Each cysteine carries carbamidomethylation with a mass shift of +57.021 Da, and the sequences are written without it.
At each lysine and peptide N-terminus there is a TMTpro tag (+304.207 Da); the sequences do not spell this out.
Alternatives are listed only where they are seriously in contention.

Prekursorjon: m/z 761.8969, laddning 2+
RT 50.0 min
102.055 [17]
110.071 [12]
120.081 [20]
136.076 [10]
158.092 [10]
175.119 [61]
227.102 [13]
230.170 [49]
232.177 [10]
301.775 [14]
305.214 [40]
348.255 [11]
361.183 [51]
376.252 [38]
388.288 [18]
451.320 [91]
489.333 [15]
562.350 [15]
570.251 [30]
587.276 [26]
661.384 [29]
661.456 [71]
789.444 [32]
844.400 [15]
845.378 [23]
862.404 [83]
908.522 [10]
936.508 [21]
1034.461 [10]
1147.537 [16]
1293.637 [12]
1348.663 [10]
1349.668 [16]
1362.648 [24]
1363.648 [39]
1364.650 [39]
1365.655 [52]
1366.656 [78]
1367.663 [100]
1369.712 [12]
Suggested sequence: ALGDQFPEGER, probability 99%
Modifications: only the fixed ones
Formula: C60[13C]7H104N16[15N]2O22
Calculated mass: 1521.7748 Da
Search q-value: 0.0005
Neutral mass: 1521.779 Da
Ions assigned: {"102.06": "imm(E)", "120.08": "imm(F)", "158.09": "y1-NH3", "175.12": "y1", "227.10": "internal PE", "305.21": "whole tag", "348.26": "a1", "361.18": "y3", "376.25": "b1", "489.33": "b2", "570.25": "y5-NH3", "587.28": "y5", "661.38": "b4", "789.44": "b5", "844.40": "y7-H2O", "845.38": "y7-NH3", "862.40": "y7", "936.51": "b6", "1034.46": "y9", "1147.54": "y10", "1348.66": "b10", "1349.67": "b10 isotope"}

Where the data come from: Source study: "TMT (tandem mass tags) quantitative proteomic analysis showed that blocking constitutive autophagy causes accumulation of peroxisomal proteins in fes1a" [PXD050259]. Sample: Arabidopsis thaliana. Experimental condition: material: seedlings; medium: MS solid medium. The protein sample was treated with trypsin for digestion. Fragmentation was carried out by HCD, with Q Exactive HF as the instrument.